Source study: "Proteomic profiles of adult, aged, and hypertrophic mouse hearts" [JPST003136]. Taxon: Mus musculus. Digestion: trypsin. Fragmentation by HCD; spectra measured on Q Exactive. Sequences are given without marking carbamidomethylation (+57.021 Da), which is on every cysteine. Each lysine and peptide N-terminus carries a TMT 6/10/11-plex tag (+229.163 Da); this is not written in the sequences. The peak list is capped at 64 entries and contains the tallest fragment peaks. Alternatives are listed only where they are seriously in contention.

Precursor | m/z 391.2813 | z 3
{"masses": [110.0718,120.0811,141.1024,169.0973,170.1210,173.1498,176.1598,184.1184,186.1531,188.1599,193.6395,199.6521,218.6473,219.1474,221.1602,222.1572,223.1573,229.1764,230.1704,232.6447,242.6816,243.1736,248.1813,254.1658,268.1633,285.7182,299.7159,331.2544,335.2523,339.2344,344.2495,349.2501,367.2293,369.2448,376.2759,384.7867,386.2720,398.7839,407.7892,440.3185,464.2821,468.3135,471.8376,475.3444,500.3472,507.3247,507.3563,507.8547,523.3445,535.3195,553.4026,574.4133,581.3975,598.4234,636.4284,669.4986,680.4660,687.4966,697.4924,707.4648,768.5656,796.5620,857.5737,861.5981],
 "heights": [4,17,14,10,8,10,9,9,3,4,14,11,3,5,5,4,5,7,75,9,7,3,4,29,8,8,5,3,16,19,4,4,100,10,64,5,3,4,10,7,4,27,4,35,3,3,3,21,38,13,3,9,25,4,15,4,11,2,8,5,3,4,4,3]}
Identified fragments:
ion	m/z
y1 +K	376.28
y2 +V	475.34
y3 +V	574.41
y4 +I	687.50
y4(2+)	344.25
b4	598.42
b5 +V	697.49
b6 +V	796.56
intact tag	230.17
Best hit: IAAIVVK, 80%
Neutral mass: 1170.822 Da